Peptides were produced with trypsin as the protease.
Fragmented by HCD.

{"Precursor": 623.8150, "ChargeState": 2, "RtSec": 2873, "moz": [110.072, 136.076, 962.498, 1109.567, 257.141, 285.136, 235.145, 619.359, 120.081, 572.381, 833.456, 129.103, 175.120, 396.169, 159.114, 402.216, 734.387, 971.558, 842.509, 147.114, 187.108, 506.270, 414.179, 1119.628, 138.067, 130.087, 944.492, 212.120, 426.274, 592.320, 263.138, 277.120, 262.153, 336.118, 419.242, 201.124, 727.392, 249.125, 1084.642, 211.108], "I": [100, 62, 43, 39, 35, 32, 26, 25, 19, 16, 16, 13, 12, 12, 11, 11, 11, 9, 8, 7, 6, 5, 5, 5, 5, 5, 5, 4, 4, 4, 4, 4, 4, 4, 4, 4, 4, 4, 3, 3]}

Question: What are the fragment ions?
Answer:
immonium H 110.072
immonium F 120.081
y1 175.120
internal LS 201.124
internal FE-CO 249.125
a2 257.141
internal FE 277.120
b2 285.136
b3-H2O 396.169
y3-NH3 402.216
b3 414.179
y3 419.242
y4 506.270
y5 619.359
y6 734.387
y7 833.456
y8-H2O 944.492
y8 962.498
y9 1109.567

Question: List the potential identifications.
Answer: HFEVDLSPFR (confidence 0.99)
Another precursor seems to contribute: YVSVGDYIEGNVPSLKK, charge 3, m/z 623.33; its peaks: y1 147.114, b2 263.138, y5 572.381, y8 842.509, y9 971.558, y10 1084.642